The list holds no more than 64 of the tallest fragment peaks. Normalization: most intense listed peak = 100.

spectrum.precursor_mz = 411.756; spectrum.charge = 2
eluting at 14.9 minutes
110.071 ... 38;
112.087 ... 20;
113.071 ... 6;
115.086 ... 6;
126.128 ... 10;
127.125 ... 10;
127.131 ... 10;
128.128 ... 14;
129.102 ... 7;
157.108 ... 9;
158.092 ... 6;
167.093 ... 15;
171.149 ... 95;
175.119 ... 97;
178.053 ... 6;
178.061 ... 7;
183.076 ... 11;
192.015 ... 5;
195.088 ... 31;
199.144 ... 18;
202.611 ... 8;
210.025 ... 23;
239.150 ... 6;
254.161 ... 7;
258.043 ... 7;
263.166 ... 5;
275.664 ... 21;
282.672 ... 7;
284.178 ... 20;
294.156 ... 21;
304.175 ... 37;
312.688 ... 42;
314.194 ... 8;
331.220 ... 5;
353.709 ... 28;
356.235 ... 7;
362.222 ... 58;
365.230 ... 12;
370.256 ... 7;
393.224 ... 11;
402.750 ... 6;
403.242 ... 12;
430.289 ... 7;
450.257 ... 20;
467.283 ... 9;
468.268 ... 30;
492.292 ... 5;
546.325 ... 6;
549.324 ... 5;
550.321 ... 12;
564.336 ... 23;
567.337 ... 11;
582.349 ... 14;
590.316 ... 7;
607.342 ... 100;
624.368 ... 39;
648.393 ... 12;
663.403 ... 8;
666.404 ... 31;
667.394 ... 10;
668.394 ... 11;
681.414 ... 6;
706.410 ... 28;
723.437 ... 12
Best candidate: HVGVVRR (prob. 0.55); else VHGVVRR (prob. 0.10)
Precursor neutral mass: 821.497 Da
Annotation, assuming the first: 175.119 = y1; 331.220 = y2; 430.289 = y3; 294.156 = b3; 393.224 = b4; 492.292 = b5; 648.393 = b6; 157.108 = y1-H2O; 158.092 = y1-NH3; 314.194 = y2-NH3; 365.230 = a4; 402.750 = p-H2O++; 403.242 = p-NH3++; 110.071 = immonium H; 112.087 = immonium R-NH3

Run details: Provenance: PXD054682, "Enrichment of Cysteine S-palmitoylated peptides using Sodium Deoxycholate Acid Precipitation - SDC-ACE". The study's record names Acyrthosiphon pisum and Mus musculus. Carbonate membrane enrichment, NEM blocking of free cysteines, Lys-C/trypsin digestion, TMTpro labelling, SDC acid precipitation, DTT de-palmitoylation and iodoacetamide alkylation, high-pH RP fractionation into 20 fractions; nanoLC C18, Orbitrap Exploris 480, HCD. Conditions of this sample: material: tissue membrane protein fraction (pooled TMT mix of six tissues); tmt channels: kidney, heart, brain, liver, brown adipose tissue, white adipose tissue (2 replicates each), tissue mixture; extract: SDC-ACE enriched de-palmitoylated peptides; method: TMTpro labelling, high pH RP fractionation, Orbitrap Exploris 480, HCD; fraction: high pH fraction 03. The proteins were cleaved with trypsin. MS/MS fragmentation: HCD.